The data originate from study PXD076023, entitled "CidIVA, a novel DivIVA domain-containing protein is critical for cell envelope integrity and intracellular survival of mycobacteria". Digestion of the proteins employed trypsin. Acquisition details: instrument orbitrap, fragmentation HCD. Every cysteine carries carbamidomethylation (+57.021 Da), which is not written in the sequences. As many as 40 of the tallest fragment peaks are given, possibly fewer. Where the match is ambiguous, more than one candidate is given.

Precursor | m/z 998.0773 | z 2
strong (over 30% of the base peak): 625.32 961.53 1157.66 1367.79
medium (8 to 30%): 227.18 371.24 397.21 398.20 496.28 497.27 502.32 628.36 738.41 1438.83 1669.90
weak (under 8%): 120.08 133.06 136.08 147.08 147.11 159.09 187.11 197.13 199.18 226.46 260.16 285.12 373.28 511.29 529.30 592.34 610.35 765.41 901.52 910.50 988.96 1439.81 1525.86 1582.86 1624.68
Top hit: LLVSGSAPLPVPVFEQLTK, probability 99%
Modified residues: none | Formula: C94H155N21O26 | Precursor error: -2.6 ppm | Matched intensity: 56% | Backbone bonds with an ion: 10 of 18 | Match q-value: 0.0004
Marked peaks:
mz,ion
120.08,immonium F
147.11,y1
187.11,internal-VS
197.13,internal-PV
199.18,a2
227.18,b2
610.35,b7-H2O
628.36,b7
765.41,y6
961.53,y8
1157.66,y10
1367.79,y12
1438.83,y13
1525.86,y14
1582.86,y15
1669.90,y16